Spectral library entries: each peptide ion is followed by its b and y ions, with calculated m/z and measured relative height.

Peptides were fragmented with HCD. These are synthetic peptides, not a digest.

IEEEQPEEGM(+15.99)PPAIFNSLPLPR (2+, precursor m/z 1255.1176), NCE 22
243.1339 / 1 = b2
272.1717 / 23 = y2
372.1765 / 4 = b3
385.2558 / 1 = y3
482.3085 / 44 = y4
501.2191 / 4 = b4
595.3926 / 5 = y5
629.2777 / 31 = b5
661.3850 / 1 = y12^2
682.4246 / 6 = y6
796.4676 / 11 = y7
855.3730 / 7 = b7
940.9824 / 63 = y17^2
943.5359 / 20 = y8
984.4156 / 15 = b8
1005.0117 / 16 = y18^2
1041.4371 / 8 = b9
1056.6200 / 8 = y9
1069.5330 / 4 = y19^2
1134.0543 / 7 = y20^2
1188.4725 / 70 = b10
1198.5756 / 2 = y21^2
1224.7100 / 5 = y11
1285.5253 / 2 = b11
1321.7627 / 100 = y12
1453.6151 / 5 = b13
1468.7981 / 5 = y13
1525.8196 / 15 = y14
1566.6992 / 7 = b14
1654.8622 / 4 = y15
1713.7676 / 2 = b15
1827.8105 / 2 = b16
1880.9575 / 23 = y17
1914.8425 / 2 = b17

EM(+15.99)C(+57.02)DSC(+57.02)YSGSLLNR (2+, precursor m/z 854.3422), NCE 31
175.1190 / 17 = y1
277.0853 / 20 = b2
289.1619 / 34 = y2
402.2459 / 33 = y3
437.1159 / 4 = b3
515.3300 / 20 = y4
552.1429 / 1 = b4
602.3621 / 17 = y5
659.3835 / 55 = y6
746.4155 / 100 = y7
909.4789 / 72 = y8
1069.5095 / 50 = y9
1156.5415 / 62 = y10
1271.5685 / 31 = y11
1431.5991 / 39 = y12

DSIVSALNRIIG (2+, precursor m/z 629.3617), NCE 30
189.1234 / 17 = y2
203.0663 / 9 = b2
316.1503 / 41 = b3
415.2187 / 17 = b4
458.3085 / 4 = y4
478.7616 / 14 = b9^2
502.2508 / 2 = b5
572.3515 / 14 = y5
685.4355 / 23 = y6
756.4727 / 26 = y7
843.5047 / 100 = y8
942.5731 / 45 = y9
956.5160 / 19 = b9
1055.6571 / 2 = y10
1069.6000 / 22 = b10

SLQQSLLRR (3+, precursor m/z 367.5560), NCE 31
175.1190 / 28 = y1
201.1234 / 10 = b2
222.6557 / 2 = y3^2
279.1977 / 2 = y4^2
322.7137 / 11 = y5^2
331.2201 / 1 = y2
386.7430 / 25 = y6^2
444.3041 / 2 = y3
450.7723 / 100 = y7^2
507.3144 / 12 = y8^2
557.3882 / 2 = y4
644.4202 / 6 = y5
772.4788 / 2 = y6

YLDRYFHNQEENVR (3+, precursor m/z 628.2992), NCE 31
175.1190 / 33 = y1
388.2303 / 20 = y3
498.2403 / 87 = b7^2
513.2416 / 33 = y8^2
517.2729 / 53 = y4
548.2827 / 13 = b4
555.2618 / 73 = b8^2
619.2911 / 40 = b9^2
646.3155 / 93 = y5
683.8124 / 20 = b10^2
711.3461 / 13 = b5
746.3580 / 13 = y11^2
748.3337 / 13 = b11^2
774.3741 / 73 = y6
803.8715 / 67 = y12^2
805.3552 / 20 = b12^2
858.4145 / 93 = b6
860.4135 / 47 = y13^2
888.4170 / 100 = y7
995.4734 / 47 = b7
1025.4760 / 7 = y8
1109.5164 / 13 = b8

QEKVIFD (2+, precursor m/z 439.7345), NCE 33
134.0448 / 75 = y1
258.1085 / 10 = b2
281.1132 / 100 = y2
373.2158 / 6 = b6^2
386.2034 / 9 = b3
394.1973 / 4 = y3
485.2718 / 27 = b4
598.3559 / 19 = b5
621.3607 / 10 = y5
750.4033 / 4 = y6

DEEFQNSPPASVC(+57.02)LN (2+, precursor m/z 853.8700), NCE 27
133.0608 / 18 = y1
245.0768 / 18 = b2
246.1448 / 18 = y2
374.1194 / 34 = b3
406.1755 / 27 = y3
505.2439 / 2 = y4
521.1878 / 15 = b4
592.2759 / 4 = y5
649.2464 / 7 = b5
760.3658 / 13 = y7
763.2893 / 7 = b6
850.3214 / 33 = b7
857.4186 / 100 = y8
944.4506 / 15 = y9
1058.4935 / 4 = y10
1115.4640 / 5 = b10
1186.5521 / 3 = y11
1202.4960 / 4 = b11

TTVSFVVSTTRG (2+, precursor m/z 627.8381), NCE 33
203.1026 / 44 = b2
232.1404 / 2 = y2
302.1711 / 6 = b3
333.1881 / 5 = y3
389.2031 / 8 = b4
434.2358 / 13 = y4
521.2678 / 55 = y5
536.2715 / 2 = b5
620.3362 / 93 = y6
719.4046 / 72 = y7
866.4730 / 46 = y8
953.5051 / 100 = y9
1052.5735 / 37 = y10
1153.6212 / 2 = y11

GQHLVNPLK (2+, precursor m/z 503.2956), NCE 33
147.1128 / 52 = y1
186.0873 / 16 = b2
260.1969 / 13 = y2
323.1462 / 62 = b3
325.1745 / 12 = b6^2
357.2496 / 67 = y3
373.7008 / 43 = b7^2
410.7556 / 80 = y7^2
436.2303 / 34 = b4
471.2926 / 31 = y4
474.7849 / 2 = y8^2
535.2987 / 26 = b5
570.3610 / 39 = y5
649.3416 / 100 = b6
683.4450 / 49 = y6
746.3944 / 5 = b7
820.5040 / 37 = y7
859.4785 / 5 = b8

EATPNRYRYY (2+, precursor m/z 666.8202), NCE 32
182.0812 / 54 = y1
201.0870 / 49 = b2
302.1347 / 29 = b3
345.1445 / 32 = y2
494.7516 / 100 = b8^2
501.2456 / 15 = y3
516.2565 / 49 = y7^2
566.7803 / 17 = y8^2
576.2833 / 59 = b9^2
602.2989 / 98 = y9^2
664.3090 / 59 = y4

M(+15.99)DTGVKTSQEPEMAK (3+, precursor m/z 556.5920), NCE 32
147.1128 / 40 = y1
218.1499 / 28 = y2
263.0696 / 42 = b2
288.1465 / 22 = y5^2
349.1904 / 16 = y3
364.1173 / 5 = b3
478.2330 / 6 = y4
547.2451 / 6 = b10^2
574.7844 / 21 = y10^2
575.2858 / 100 = y5
652.8294 / 35 = y12^2
703.3532 / 37 = y13^2
704.3284 / 17 = y6
760.8667 / 16 = y14^2
832.3869 / 6 = y7
919.4189 / 19 = y8
1020.4666 / 24 = y9
1148.5616 / 5 = y10